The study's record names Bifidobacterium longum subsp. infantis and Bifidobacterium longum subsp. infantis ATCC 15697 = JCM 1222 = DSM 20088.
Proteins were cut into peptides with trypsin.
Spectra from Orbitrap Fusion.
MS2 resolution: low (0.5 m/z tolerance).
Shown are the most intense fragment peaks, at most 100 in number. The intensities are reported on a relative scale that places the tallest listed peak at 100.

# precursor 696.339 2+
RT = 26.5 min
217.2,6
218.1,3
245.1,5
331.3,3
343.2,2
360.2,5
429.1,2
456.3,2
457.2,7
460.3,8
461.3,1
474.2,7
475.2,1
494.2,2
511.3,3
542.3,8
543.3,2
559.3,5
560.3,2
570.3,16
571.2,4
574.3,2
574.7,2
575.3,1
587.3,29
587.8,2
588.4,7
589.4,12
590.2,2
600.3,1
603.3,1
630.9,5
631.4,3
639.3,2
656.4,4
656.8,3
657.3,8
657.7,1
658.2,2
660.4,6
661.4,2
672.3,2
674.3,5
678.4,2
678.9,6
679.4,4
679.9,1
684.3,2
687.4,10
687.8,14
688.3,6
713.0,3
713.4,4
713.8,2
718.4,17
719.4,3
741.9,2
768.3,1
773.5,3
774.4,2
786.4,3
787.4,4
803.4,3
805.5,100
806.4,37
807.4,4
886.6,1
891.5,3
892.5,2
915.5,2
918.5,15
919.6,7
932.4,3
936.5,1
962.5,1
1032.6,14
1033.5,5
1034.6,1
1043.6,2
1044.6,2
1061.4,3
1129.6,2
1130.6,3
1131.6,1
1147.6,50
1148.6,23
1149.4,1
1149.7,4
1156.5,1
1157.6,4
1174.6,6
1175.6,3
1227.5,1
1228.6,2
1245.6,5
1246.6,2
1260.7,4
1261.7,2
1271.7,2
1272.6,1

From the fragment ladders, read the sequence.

Precursor m/z 696.339 at 2+ works out to 1390.663 Da neutral mass.

We read the y series from the C-terminus, starting from water plus a proton (19.018):
y(n) 331.3: +312.3 = a gap consistent with R + R
y(n) 460.3: +129.0 = E
y(n) 589.4: +129.1 = E
y(n) 718.4: +129.0 = E
y(n) 805.5: +87.1 = S
y(n) 918.5: +113.0 = L/I
y(n) 1032.6: +114.1 = N
y(n) 1147.6: +115.0 = D
y(n) 1260.7: +113.1 = L/I
Beyond the last y ion, up to the whole peptide (MH+): 131.0 = M

b ladder, read from the N-terminal end, beginning with a proton (1.007):
b2 245.1: +244.1 = possibly D + E, or F + P, or L/I + M, or M(+15.99) + P
b3 360.2: +115.1 = D
b4 474.2: +114.0 = N
b5 587.3: +113.1 = L/I
b6 674.3: +87.0 = S
b7 803.4: +129.1 = E
b8 932.4: +129.0 = E
b9 1061.4: +129.0 = E
b10 1174.6: +113.2 = L/I
b11 1245.6: +71.0 = A
End of the b ladder to MH+ - H2O: 128.1 = K/Q

With a calculated mass of 1390.665 Da, MLDNLSEEEIAK is the matched peptide. Note that the steps do not separate L from I or K from Q.

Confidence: secure
Peak labels: 217.2 = a2+ | 245.1 = b2+ | 331.3 = y3+ | 360.2 = b3+ | 456.3 = b4-H2O+ | 457.2 = b4-NH3+ | 460.3 = y4+ | 461.3 = y4+ iso1 | 474.2 = b4+ | 475.2 = b4+ iso1 | 559.3 = a5+ | 570.3 = b5-NH3+ | 587.3 = b5+ | 589.4 = y5+ | 590.2 = y5+ iso1 | 630.9 = y11++ | 656.4 = b6-H2O+ | 657.3 = b6-NH3+ | 674.3 = b6+ | 687.4 = prec-H2O++ | 718.4 = y6+ | 719.4 = y6+ iso1 | 786.4 = b7-NH3+ | 787.4 = y7-H2O+ | 803.4 = b7+ | 805.5 = y7+ | 806.4 = y7+ iso1 | 915.5 = b8-NH3+ | 918.5 = y8+ | 919.6 = y8+ iso1 | 932.4 = b8+ | 1032.6 = y9+ | 1061.4 = b9+ | 1129.6 = y10-H2O+ | 1130.6 = y10-NH3+ | 1131.6 = y10-NH3+ iso1 | 1147.6 = y10+ | 1148.6 = y10+ iso1 | 1157.6 = b10-NH3+ | 1174.6 = b10+ | 1175.6 = b10+ iso1 | 1245.6 = b11+ | 1246.6 = b11+ iso1 | 1260.7 = y11+ | 1261.7 = y11+ iso1